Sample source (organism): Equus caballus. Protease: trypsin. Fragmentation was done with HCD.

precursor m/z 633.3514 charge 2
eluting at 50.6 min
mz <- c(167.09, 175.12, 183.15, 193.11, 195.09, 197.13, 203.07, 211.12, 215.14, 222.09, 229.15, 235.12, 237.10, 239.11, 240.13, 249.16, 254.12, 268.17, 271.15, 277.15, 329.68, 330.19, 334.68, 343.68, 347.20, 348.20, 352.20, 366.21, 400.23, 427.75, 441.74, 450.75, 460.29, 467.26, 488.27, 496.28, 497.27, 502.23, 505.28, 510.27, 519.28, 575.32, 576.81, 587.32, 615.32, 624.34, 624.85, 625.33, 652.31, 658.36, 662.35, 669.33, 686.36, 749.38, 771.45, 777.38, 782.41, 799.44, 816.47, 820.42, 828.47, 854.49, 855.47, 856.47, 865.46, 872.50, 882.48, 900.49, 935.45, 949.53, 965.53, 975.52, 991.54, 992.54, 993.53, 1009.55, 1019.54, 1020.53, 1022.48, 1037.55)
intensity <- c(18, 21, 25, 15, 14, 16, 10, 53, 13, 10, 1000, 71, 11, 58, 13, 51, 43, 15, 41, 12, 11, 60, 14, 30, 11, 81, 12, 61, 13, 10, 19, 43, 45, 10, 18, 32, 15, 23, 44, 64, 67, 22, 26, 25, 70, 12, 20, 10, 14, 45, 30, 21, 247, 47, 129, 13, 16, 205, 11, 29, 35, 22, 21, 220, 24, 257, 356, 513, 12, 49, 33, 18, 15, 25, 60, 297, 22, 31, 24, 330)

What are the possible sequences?
NRGSSLALTHPL
Match probability: 0.99

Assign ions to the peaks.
{"y2": 229.15, "y3": 366.21, "y4": 467.26, "b2": 271.15, "b5": 502.23, "b6": 615.32, "b7": 686.36, "b7++": 343.68, "b8": 799.44, "b8++": 400.23, "b9": 900.49, "b9++": 450.75, "b10": 1037.55, "b10++": 519.28, "y3-H2O": 348.20, "b2-NH3": 254.12, "b7-NH3": 669.33, "b7-H2O++": 334.68, "b8-NH3": 782.41, "b9-H2O": 882.48, "b9-H2O++": 441.74, "b10-H2O": 1019.54, "b10-H2O++": 510.27, "a6": 587.32, "a7": 658.36, "a8": 771.45, "a9": 872.50, "a10": 1009.55, "parent-H2O++": 624.34, "int(LT-H2O)": 197.13, "int(TH-CO)": 211.12, "int(LT)": 215.14, "int(HP)": 235.12, "int(TH)": 239.11, "int(LTH)": 352.20}
Probably mixed in: LYEKDQVSDASSDLTAR [z=3] - y1 175.12, b2 277.15, y3 347.20, y4 460.29, y5 575.32, y6 662.35, y7 749.38, b6 777.38, y8 820.42, y10 1022.48